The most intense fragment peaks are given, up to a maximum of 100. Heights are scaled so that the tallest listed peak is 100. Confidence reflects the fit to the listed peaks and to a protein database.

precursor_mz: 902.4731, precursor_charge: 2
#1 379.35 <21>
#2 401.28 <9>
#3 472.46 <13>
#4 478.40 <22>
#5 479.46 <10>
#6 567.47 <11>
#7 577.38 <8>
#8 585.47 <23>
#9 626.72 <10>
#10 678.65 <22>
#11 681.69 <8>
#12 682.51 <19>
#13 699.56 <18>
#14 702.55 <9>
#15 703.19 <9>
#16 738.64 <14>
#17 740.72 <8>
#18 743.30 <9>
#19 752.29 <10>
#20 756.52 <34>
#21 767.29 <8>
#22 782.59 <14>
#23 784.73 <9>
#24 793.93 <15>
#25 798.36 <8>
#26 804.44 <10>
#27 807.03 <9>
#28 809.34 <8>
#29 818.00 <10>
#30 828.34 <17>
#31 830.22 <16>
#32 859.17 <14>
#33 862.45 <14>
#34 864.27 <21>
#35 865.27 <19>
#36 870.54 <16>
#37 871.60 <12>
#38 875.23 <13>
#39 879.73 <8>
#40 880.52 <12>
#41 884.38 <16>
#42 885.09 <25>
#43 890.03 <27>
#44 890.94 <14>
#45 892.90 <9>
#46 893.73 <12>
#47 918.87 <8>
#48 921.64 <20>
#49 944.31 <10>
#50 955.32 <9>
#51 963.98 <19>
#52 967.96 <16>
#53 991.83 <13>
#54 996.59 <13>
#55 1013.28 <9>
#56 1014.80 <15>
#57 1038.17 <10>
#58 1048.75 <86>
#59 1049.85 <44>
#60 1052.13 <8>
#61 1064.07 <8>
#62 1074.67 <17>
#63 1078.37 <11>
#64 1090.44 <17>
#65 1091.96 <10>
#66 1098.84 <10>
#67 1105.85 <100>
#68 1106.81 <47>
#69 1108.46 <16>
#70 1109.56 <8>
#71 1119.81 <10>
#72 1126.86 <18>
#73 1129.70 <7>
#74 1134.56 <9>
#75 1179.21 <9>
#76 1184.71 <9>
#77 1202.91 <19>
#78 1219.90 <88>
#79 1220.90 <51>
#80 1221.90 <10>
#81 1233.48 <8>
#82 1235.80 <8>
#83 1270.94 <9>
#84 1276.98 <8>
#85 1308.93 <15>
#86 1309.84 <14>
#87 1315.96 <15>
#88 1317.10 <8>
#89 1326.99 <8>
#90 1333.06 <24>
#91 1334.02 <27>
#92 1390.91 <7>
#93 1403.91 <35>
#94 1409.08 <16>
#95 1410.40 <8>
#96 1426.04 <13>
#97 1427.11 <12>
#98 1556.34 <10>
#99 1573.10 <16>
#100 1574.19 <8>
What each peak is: 379.35: y3 +FGR | 478.40: y4 +V | 577.38: y5 +V | 678.65: y6 +T | 1048.75: y9 +PSW | 1105.85: y10 +G | 1219.90: y11 +N | 1333.06: y12 +L | 1403.91: y13 +A | 702.55: y13++ | 752.29: y14++ +V | 401.28: b4 | 472.46: b5 +A | 585.47: b6 +L | 699.56: b7 +N | 756.52: b8 +G | 1126.86: b11 +PSW | 1326.99: b13 +TV | 1426.04: b14 +V | 1573.10: b15 +F | 567.47: b6-H2O | 682.51: b7-NH3 | 738.64: b8-H2O | 1308.93: b13-H2O | 893.73: prec-H2O++ | 479.46: y4 isotope | 1049.85: y9 isotope | 1106.81: y10 isotope | 1220.90: y11 isotope | 1427.11: b14 isotope | 1574.19: b15 isotope
Ranked matches:
1) DSVVALNGPSWTVVFGR | 99%
Formula: C82H126N22O24 | Precursor error: +0.1 ppm | Share of listed intensity explained: 49% | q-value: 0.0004

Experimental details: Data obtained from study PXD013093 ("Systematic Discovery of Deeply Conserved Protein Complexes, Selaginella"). Material from Selaginella moellendorffii was analysed. Sample details: run type: fraction series; material: green tissue; extract: native protein extract, size exclusion chromatography; fraction: SEC fraction 33. Proteolysis: trypsin. The peptides were measured on Orbitrap Fusion Lumos. Expect fragment mass errors of up to 0.5 m/z.